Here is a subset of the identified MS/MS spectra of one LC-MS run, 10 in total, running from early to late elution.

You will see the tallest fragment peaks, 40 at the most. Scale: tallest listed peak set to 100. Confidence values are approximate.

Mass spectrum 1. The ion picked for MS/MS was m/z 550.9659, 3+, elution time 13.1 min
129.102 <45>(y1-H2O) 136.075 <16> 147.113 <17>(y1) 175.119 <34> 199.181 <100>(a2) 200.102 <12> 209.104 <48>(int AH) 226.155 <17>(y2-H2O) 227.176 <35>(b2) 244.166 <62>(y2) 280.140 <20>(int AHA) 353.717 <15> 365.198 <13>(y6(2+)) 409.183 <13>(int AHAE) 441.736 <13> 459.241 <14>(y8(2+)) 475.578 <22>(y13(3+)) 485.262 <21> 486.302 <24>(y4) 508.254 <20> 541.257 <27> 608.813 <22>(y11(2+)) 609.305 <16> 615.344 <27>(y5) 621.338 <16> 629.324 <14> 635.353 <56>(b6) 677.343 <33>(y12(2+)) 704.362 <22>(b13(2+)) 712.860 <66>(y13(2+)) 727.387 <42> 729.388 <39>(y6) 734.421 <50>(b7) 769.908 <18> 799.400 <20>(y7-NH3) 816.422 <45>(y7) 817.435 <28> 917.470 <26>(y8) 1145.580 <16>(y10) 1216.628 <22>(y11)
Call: LIAHAEVTSNENKPK [confident, 99%]
Order not shown by the fragments: N12-K13

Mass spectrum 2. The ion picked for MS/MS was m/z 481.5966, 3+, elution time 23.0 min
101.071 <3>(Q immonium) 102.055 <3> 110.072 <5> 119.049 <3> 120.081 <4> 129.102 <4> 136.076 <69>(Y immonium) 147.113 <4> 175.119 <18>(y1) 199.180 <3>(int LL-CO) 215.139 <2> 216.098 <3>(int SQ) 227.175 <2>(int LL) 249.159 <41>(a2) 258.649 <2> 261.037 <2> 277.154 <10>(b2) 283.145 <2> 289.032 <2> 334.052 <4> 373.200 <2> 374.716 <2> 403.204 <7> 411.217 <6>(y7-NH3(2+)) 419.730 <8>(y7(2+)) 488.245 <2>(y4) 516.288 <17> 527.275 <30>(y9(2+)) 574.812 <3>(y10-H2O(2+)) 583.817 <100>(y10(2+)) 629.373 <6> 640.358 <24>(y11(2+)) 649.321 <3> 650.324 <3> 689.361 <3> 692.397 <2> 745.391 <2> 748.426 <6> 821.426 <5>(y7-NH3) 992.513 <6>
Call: YLLSQPPRPTDR [confident, 99%]
Order not shown by the fragments: S4-Q5, P6-R8, P9-D11

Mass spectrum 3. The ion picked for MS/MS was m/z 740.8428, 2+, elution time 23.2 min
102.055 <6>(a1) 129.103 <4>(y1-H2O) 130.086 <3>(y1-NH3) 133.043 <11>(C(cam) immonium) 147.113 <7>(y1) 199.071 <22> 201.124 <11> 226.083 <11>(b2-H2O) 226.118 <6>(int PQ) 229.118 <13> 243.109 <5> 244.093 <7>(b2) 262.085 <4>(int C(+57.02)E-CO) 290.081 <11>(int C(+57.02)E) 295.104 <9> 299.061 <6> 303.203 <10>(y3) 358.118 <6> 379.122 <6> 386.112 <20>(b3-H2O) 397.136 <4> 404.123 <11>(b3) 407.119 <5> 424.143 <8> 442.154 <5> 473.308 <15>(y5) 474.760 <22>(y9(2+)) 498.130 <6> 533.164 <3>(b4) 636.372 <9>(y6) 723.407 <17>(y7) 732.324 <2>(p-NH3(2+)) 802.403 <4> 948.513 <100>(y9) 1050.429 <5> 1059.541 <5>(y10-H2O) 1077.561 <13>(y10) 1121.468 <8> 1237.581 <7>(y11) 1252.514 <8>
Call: ENC(+57.02)EPQSYGLGVK [confident, 99%]
Order not shown by the fragments: E1-N2, P5-Q6, G9-L10, G11-V12

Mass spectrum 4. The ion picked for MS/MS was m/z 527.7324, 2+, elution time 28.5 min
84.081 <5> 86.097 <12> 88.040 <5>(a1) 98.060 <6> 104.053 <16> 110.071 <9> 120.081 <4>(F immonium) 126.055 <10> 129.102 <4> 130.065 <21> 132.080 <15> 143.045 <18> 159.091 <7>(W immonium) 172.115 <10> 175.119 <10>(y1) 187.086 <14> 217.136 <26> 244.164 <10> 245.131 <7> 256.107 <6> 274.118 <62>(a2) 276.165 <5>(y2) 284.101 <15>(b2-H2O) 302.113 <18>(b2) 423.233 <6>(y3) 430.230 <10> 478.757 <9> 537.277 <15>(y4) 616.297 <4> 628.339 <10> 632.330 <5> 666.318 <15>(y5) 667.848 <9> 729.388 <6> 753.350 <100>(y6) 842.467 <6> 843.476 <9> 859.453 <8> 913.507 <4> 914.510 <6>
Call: DWSENFTR [confident, 99%]
Order not shown by the fragments: D1-W2
Looks chimeric with: MLAPDHALTPENIR, charge 3, m/z 526.61; its peaks: 245.131 (b2) | 628.339 (y5) | 729.388 (y6) | 842.467 (y7) | 913.507 (y8)

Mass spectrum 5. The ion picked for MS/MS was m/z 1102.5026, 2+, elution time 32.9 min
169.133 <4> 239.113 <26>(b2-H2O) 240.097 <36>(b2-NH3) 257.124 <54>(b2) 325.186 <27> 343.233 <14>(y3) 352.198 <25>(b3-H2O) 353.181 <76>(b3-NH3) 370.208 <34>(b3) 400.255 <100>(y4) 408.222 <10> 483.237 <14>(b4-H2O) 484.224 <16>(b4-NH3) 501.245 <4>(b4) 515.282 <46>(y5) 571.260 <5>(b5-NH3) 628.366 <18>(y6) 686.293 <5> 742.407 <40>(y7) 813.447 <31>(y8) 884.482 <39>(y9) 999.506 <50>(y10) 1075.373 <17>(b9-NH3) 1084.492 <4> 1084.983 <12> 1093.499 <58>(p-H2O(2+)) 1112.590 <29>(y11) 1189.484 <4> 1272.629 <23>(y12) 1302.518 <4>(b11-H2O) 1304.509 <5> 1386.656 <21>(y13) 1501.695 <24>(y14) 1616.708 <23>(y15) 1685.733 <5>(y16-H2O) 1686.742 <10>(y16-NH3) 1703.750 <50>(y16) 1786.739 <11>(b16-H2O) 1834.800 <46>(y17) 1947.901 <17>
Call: QQIMSDDNC(+57.02)LDAANIDGPVK [confident, 99%]
Order not shown by the fragments: P18-K20

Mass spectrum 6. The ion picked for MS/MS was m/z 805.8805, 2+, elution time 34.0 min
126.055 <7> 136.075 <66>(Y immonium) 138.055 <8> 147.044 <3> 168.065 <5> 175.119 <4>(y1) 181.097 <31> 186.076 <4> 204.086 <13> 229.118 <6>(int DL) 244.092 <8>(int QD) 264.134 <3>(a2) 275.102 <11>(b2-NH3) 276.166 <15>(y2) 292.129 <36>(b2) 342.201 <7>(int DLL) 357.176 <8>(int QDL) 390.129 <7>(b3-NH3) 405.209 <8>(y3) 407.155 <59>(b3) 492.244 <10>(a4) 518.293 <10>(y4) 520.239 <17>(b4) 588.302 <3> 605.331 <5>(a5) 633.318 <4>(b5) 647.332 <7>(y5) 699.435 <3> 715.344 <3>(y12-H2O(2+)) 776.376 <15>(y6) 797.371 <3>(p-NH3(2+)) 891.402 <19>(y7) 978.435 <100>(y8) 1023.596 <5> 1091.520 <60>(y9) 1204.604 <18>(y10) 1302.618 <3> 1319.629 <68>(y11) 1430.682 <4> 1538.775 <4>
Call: YQDLLSDEELETR [confident, 99%]
Order not shown by the fragments: Y1-Q2

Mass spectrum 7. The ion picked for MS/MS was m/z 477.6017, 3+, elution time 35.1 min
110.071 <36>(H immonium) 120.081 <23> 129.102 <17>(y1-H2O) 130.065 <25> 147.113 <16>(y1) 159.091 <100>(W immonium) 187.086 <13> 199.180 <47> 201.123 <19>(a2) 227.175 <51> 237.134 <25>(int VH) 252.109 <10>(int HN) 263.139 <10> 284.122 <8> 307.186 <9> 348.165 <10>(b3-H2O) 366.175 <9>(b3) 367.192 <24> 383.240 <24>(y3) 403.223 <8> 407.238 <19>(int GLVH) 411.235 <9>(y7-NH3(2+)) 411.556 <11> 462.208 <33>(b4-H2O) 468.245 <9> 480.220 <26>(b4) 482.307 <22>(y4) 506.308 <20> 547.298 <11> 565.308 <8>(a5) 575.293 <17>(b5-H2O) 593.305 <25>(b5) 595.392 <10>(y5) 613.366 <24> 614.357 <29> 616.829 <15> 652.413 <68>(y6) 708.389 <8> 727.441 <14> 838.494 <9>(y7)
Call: EVHNIWGLVHVK [confident, 99%]
Order not shown by the fragments: E1-H3, H10-V11

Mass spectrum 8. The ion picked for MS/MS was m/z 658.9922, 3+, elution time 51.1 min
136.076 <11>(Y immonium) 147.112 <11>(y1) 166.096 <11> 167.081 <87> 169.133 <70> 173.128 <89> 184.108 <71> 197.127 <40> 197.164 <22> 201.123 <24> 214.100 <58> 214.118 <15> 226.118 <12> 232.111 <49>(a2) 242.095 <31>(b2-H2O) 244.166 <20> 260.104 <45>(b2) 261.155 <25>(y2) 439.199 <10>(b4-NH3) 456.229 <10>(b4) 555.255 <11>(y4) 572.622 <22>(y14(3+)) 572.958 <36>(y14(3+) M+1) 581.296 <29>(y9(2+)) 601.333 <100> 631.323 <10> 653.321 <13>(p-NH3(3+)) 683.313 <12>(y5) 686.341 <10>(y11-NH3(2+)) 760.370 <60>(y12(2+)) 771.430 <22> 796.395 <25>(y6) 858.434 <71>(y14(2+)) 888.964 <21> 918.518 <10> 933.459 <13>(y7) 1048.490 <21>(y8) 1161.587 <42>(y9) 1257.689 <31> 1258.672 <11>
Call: QMPVMQVLDHIQYMNK [confident, 99%]
Order not shown by the fragments: Q1-M2, P3-V4, M5-V7, Y13-M14

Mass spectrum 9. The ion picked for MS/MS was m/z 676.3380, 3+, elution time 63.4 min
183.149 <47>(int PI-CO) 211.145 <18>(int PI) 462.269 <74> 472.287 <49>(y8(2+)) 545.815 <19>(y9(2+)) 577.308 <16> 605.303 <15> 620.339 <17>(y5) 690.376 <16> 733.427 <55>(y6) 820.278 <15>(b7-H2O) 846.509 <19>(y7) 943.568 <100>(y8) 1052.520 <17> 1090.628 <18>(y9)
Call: MESEMETVFPILLC(+57.02)SLK [probable, 90%]
Order not shown by the fragments: M1-V8, L13-K17

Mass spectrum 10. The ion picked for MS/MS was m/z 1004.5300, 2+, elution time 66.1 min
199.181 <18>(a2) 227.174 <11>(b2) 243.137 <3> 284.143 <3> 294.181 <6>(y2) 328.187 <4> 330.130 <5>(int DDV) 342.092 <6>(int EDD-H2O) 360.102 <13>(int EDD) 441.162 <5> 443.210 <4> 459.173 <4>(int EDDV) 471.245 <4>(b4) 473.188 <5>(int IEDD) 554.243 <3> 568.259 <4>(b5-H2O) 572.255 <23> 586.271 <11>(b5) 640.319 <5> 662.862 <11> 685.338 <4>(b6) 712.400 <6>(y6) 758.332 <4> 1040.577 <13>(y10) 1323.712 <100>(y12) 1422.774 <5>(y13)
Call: LIEDDVPWGSLASFALFK [probable, 90%]
Order not shown by the fragments: E3-D4, P7-W8, G9-A12, S13-L16, F17-K18

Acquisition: Origin (species): Nezara viridula. Conditions of this sample: material: salivary glands; sex and stage: mature female; extract: soluble protein extract, trypsin digest. Proteolysis: trypsin. What were the spectra measured on? Q Exactive Plus.